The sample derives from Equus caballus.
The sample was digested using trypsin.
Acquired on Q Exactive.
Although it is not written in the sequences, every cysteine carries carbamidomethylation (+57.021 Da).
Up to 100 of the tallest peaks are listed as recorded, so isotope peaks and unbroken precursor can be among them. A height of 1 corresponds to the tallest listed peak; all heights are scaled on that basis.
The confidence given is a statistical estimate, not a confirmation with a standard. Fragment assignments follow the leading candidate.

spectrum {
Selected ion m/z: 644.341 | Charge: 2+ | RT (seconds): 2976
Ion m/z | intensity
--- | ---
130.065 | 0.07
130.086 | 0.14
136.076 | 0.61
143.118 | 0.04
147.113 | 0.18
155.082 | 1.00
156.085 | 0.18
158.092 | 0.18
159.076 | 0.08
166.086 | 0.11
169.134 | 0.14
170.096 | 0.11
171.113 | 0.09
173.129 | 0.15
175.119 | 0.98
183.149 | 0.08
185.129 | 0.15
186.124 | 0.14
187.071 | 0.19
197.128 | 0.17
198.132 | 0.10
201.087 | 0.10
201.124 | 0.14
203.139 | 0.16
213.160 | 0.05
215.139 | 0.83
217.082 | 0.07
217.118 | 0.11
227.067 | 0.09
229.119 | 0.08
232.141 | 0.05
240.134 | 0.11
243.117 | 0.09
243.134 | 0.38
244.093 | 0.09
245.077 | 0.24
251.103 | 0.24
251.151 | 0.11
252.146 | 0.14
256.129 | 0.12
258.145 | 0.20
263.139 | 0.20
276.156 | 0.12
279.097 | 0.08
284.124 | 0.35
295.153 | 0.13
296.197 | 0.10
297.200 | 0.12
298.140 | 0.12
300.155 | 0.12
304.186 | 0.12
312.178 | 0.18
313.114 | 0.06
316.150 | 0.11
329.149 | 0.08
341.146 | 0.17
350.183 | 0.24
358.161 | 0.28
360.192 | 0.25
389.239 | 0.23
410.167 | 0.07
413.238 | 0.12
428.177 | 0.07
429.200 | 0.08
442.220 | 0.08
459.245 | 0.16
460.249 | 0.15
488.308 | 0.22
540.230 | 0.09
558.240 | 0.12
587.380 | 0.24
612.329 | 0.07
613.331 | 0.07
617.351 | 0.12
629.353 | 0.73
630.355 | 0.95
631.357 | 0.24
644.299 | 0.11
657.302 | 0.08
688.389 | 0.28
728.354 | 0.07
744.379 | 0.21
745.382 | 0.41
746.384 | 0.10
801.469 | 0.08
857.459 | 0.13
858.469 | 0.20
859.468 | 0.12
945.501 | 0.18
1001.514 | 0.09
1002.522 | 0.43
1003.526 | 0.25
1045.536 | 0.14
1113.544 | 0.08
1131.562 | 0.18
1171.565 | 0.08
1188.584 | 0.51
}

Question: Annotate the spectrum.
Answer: 147.113 -> y(1) +K, 276.156 -> y(2) +E, 389.239 -> y(3) +L, 488.308 -> y(4) +V, 617.351 -> y(5) +E, 688.389 -> y(6) +A, 801.469 -> y(7) +L, 1045.536 -> y(9) +DE, 243.134 -> b(2) +LE, 358.161 -> b(3) +D, 130.086 -> y(1)-NH3, 258.145 -> y(2)-H2O, 215.139 -> a(2)

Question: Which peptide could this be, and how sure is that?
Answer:
1. LEDELAEVLEK, probability 0.99

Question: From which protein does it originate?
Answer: Chromogranin-A (CHGA, Q9XS63), residues 99 to 109.